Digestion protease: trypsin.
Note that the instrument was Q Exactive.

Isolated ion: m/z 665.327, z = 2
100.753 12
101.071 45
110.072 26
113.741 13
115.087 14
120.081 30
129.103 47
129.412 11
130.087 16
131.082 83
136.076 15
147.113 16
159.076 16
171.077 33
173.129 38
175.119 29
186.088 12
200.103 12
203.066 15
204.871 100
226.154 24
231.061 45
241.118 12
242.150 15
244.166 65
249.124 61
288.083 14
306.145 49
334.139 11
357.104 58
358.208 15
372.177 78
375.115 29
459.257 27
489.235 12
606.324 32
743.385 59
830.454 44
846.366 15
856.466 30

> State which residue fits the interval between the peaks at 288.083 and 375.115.
Peak-to-peak difference 87.032; matches serine (S), residue mass 87.032.

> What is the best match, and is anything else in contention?
DDGSVIHFTNPK - very strong, 99%

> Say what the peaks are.
y1: 147.113
y2: 244.166
y3: 358.208
y4: 459.257
y5: 606.324
y6: 743.385
y7: 856.466
b2: 231.061
b3: 288.083
b4: 375.115
y1-H2O: 129.103
y1-NH3: 130.087
y2-H2O: 226.154
b4-H2O: 357.104
a2: 203.066
immonium H: 110.072
immonium F: 120.081

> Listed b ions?
b2, b3 and b4.

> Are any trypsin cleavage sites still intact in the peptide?
Zero.

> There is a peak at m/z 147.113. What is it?
The ion y1 gives the peak at m/z 147.113; it corresponds to the last residue (K), charge 1+.

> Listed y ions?
y1, y2, y3, y4, y5, y6 and y7.